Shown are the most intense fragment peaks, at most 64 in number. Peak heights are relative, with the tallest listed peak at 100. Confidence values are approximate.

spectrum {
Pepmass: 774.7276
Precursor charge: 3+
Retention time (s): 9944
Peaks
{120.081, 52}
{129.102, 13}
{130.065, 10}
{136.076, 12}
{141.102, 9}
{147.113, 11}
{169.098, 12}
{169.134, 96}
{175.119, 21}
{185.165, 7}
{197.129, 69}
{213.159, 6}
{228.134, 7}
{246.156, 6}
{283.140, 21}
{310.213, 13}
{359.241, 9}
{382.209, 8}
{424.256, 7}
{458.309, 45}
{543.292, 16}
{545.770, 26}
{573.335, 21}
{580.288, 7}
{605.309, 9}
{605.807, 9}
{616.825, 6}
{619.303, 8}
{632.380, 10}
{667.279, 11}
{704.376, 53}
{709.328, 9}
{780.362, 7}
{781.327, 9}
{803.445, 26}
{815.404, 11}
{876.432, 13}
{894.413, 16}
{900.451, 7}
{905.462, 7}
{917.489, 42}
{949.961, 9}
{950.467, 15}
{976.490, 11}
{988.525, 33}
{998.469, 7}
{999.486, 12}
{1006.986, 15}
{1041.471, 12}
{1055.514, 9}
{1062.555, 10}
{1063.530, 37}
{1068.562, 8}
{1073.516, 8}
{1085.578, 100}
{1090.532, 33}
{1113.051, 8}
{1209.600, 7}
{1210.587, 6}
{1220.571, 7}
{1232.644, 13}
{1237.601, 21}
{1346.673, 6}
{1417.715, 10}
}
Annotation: [(175.12, "y1+ +R"), (246.16, "y2+ +A"), (359.24, "y3+ +I"), (458.31, "y4+ +V"), (573.34, "y5+ +D"), (704.38, "y6+ +M"), (803.45, "y7+ +V"), (917.49, "y8+ +N"), (988.53, "y9+ +A"), (1085.58, "y10+ +P"), (543.29, "y10++"), (1232.64, "y11+ +F"), (616.83, "y11++"), (1417.72, "y13+ +AN"), (1237.60, "b10+"), (1220.57, "b10-NH3+"), (1209.60, "a10+"), (141.10, "internal PA-CO"), (169.10, "internal PA"), (185.17, "internal VL-CO"), (213.16, "internal VL"), (228.13, "internal LN"), (283.14, "internal PAN"), (382.21, "internal PANV"), (120.08, "F immonium"), (136.08, "Y immonium")]
Top candidate: [Acetyl]-PVLNFYEANFPANVMDVIAR (firm, 99%)
Modifications: acetylation on the N-terminus
Theoretical neutral mass: 2321.1514 Da
Share of listed intensity explained: 49%
Backbone bonds with an ion: 12 of 19
Protein's organism: Homo sapiens
Residues whose order the peaks leave open: P1-E7, A8-N9

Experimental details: In terms of species, the sample is from Homo sapiens. Sample details: run type: fraction series; strain: HEK293; material: cells; dose: 250 µg peptide; fraction: 05. Proteins were subjected to digestion with trypsin. Tandem mass spectra were obtained by HCD.